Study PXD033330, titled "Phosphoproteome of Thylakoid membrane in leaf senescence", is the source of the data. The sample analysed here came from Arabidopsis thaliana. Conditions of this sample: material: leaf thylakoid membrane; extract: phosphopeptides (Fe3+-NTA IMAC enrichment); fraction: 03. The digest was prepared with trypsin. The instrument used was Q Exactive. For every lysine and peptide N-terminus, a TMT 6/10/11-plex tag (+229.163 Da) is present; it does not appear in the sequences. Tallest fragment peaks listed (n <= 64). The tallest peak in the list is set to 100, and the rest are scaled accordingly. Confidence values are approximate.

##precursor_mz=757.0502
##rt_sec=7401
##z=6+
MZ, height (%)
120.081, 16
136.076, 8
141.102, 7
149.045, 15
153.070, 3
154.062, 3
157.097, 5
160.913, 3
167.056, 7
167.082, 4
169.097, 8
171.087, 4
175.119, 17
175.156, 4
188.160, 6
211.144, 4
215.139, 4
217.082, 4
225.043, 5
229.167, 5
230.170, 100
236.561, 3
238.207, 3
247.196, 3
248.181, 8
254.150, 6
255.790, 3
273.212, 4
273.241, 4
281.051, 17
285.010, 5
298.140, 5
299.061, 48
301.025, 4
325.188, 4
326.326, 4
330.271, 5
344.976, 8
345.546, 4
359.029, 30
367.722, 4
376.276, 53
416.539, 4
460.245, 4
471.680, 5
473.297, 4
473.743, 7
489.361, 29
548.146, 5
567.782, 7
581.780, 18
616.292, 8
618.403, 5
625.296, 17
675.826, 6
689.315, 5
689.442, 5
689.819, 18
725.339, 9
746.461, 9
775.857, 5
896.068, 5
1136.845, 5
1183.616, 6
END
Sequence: RDTAGSESESEATPSPAEESGSGEDKEVEISAIGAEIK
How sure: fairly confident, 90%
PTMs: only the fixed ones
Theoretical neutral mass: 4536.2447 Da
Matched intensity: 45%
Neutral mass: 4536.258 Da
Residues the ladder does not order: R1-E7, S8-E9, P14-I33
Assignments: 230.170: tag ion, 298.140: int(PAE), 376.276: y1, 473.743: b7^2, 489.361: y2, 581.780: b9^2, 616.292: b10-H2O^2, 618.403: y3, 625.296: b10^2, 689.442: y4, 689.819: b11^2, 725.339: b12^2, 746.461: y5, 775.857: b13^2